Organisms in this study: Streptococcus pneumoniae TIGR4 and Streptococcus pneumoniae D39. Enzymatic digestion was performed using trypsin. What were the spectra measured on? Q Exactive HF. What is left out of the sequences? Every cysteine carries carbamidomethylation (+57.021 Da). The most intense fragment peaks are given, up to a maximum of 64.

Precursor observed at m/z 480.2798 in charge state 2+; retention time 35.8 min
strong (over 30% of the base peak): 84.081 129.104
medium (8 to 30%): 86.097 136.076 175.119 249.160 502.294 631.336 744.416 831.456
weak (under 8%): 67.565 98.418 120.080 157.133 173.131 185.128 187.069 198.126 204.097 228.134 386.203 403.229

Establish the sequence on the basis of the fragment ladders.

The 2+ precursor at m/z 480.2798 corresponds to a neutral mass of 958.545 Da.

y ladder, starting at 19.018 for water plus a proton, read from the C-terminus:
y1 175.119: +156.101 = R
y3 403.229: +228.110 = a gap that may be D + L/I, or E + V, or M + P (this step gives no order)
y4 502.294: +99.065 = V
y5 631.336: +129.042 = E
y6 744.416: +113.080 = L/I
y7 831.456: +87.040 = S
The last y ion falls 128.10 short of MH+, which corresponds to K

These singly charged ions give only part of the sequence: KSLEV[228.110 Da]R. Any L could be I.

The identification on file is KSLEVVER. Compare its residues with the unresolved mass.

228.110 = VE (calculated 228.111)
The whole peptide comes to 958.545 Da, against 958.545 measured.

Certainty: 99%
Annotation: 84.08: Imm-K-NH3, 86.10: Imm-L/I, 175.12: y1, 198.13: b2-H2O, 386.20: y3-NH3, 403.23: y3, 502.29: y4, 631.34: y5, 744.42: y6, 831.46: y7